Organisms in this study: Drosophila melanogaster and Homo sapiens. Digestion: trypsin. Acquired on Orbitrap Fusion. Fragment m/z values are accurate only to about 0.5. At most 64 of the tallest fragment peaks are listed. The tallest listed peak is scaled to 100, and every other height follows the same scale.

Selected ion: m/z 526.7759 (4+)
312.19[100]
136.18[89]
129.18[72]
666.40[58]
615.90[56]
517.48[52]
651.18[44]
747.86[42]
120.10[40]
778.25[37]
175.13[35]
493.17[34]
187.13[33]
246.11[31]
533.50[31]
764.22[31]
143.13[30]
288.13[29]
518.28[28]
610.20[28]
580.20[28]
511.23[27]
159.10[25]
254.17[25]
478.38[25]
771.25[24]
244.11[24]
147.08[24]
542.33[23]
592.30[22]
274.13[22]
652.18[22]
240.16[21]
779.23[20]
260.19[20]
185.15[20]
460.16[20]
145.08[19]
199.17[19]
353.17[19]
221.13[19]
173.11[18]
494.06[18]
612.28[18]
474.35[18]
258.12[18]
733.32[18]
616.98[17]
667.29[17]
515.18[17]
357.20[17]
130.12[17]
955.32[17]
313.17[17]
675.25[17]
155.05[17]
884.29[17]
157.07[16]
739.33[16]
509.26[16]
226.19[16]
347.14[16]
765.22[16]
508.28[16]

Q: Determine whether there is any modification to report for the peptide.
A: No modifications to list.

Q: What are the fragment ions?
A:
immonium F: 120.10
immonium Y: 136.18
y1-18 or y2(2+): 157.07
y1: 175.13
b2-18: 240.16
b2: 258.12
y2: 312.19
y8(2+): 478.38
b5-18 or y12-18(3+): 493.17
b5 or b9(2+): 511.23
y9(2+): 542.33
b6-18: 592.30
b6: 610.20
y10(2+): 615.90
y11(2+): 666.40
y12(2+): 747.86
y6: 771.25
y7: 884.29
y8: 955.32

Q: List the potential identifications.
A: EKPGVVYTFQALSEKDHR [99%]

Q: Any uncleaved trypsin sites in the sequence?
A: The enzyme failed to cut after K15, giving a count of 1.

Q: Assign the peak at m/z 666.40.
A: m/z: 666.40 | Ion: y11(2+) | Description: the last 11 residues (TFQALSEKDHR), charge 2+